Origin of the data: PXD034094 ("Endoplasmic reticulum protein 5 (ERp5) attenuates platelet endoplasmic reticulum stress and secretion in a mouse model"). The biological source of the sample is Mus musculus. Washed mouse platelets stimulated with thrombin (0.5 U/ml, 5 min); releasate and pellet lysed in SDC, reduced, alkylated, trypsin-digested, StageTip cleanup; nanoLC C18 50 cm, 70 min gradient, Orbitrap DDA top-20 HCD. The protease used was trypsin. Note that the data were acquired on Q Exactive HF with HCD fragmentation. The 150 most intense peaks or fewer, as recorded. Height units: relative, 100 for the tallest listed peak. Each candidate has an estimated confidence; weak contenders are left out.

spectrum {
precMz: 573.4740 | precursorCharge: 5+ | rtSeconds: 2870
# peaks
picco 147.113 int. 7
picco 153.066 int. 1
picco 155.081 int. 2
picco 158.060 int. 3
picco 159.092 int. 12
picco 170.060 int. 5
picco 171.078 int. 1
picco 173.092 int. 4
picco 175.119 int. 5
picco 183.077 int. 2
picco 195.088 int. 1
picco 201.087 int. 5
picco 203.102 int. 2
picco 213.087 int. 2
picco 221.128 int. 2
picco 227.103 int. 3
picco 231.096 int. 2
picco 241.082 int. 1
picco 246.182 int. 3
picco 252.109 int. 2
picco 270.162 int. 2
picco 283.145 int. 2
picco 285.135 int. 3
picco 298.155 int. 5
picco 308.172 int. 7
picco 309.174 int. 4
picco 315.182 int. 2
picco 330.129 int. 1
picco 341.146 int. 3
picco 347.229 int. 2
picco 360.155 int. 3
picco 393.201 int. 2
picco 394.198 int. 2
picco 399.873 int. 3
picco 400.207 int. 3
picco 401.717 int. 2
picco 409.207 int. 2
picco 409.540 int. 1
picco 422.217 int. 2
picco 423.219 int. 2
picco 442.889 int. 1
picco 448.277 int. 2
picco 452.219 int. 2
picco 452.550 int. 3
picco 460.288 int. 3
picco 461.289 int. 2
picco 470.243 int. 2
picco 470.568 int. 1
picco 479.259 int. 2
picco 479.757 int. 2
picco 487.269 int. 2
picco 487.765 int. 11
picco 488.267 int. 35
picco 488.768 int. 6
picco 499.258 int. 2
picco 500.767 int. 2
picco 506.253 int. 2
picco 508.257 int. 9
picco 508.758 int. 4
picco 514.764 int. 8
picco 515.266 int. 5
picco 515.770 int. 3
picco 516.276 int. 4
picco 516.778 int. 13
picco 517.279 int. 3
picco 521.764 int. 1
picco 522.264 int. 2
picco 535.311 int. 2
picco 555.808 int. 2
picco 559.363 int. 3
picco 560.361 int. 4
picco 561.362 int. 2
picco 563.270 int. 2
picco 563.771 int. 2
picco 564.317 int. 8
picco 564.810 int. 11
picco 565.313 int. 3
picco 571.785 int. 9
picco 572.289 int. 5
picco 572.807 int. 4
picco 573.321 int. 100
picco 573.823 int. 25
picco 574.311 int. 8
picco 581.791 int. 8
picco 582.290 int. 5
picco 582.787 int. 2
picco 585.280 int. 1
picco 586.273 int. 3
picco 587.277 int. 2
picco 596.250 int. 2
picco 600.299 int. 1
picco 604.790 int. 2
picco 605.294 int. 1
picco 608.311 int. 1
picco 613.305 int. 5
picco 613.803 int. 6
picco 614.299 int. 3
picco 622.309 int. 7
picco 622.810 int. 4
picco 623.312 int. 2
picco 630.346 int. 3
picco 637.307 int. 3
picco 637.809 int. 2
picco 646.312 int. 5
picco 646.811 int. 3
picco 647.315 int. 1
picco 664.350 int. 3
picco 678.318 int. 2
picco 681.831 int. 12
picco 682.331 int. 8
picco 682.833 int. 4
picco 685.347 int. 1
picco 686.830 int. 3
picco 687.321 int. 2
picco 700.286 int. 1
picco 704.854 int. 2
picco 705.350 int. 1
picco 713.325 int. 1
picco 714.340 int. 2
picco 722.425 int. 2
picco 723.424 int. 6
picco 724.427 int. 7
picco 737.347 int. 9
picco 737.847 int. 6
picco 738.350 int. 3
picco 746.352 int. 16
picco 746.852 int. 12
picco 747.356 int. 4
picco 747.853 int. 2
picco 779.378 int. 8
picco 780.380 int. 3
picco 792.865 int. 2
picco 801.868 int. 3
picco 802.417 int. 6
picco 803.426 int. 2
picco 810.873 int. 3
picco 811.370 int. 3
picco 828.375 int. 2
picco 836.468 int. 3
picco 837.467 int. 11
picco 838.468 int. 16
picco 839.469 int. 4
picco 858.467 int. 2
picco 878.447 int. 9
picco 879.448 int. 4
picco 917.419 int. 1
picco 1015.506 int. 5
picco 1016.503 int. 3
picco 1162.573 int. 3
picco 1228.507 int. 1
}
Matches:
1) WKKPFDPENTEEAEFHVDESTTVK (confidence 0.99)
Modified residues: none; Calculated mass: 2862.3348 Da; Mass error: -0.4 ppm; Measured neutral mass: 2862.334 Da; Order taken from the database: W1-K2, K3-D6, P7-E8
Peak annotations: 147.113 -> y(1) | 246.182 -> y(2) | 347.229 -> y(3) | 448.277 -> y(4) | 535.311 -> y(5) | 664.350 -> y(6) | 779.378 -> y(7) | 878.447 -> y(8) | 1015.506 -> y(9) | 508.257 -> y(9)^2 | 1162.573 -> y(10) | 581.791 -> y(10)^2 | 646.312 -> y(11)^2 | 681.831 -> y(12)^2 | 746.352 -> y(13)^2 | 810.873 -> y(14)^2 | 315.182 -> b(2) | 401.717 -> b(6)^2 | 514.764 -> b(8)^2 | 571.785 -> b(9)^2 | 622.309 -> b(10)^2 | 686.830 -> b(11)^2 | 637.307 -> y(11)-H2O^2 | 737.347 -> y(13)-H2O^2 | 801.868 -> y(14)-H2O^2 | 298.155 -> b(2)-NH3 | 393.201 -> b(6)-NH3^2 | 506.253 -> b(8)-NH3^2 | 563.270 -> b(9)-NH3^2 | 613.305 -> b(10)-H2O^2 | 678.318 -> b(11)-NH3^2 | 173.092 -> int EA-CO | 183.077 -> int EA-H2O | 201.087 -> int EA | 203.102 -> int TT | 213.087 -> int DP | 227.103 -> int PE | 231.096 -> int TE | 285.135 -> int FH | 330.129 -> int EEA | 341.146 -> int PEN | 360.155 -> int PFD | 159.092 -> immonium W | 508.758 -> y(9)^2 13C | 515.266 -> b(8)^2 13C | 515.770 -> b(8)^2 13C2 | 563.771 -> b(9)-NH3^2 13C | 572.289 -> b(9)^2 13C | 582.290 -> y(10)^2 13C | 582.787 -> y(10)^2 13C2 | 613.803 -> b(10)-H2O^2 13C | 614.299 -> b(10)-H2O^2 13C2 | 622.810 -> b(10)^2 13C | 623.312 -> b(10)^2 13C2 | 637.809 -> y(11)-H2O^2 13C | 646.811 -> y(11)^2 13C | 647.315 -> y(11)^2 13C2 | 682.331 -> y(12)^2 13C | 682.833 -> y(12)^2 13C2 | 737.847 -> y(13)-H2O^2 13C | 738.350 -> y(13)-H2O^2 13C2 | 746.852 -> y(13)^2 13C | 747.356 -> y(13)^2 13C2 | 747.853 -> y(13)^2 13C3 | 780.380 -> y(7) 13C | 811.370 -> y(14)^2 13C | 879.448 -> y(8) 13C | 1016.503 -> y(9) 13C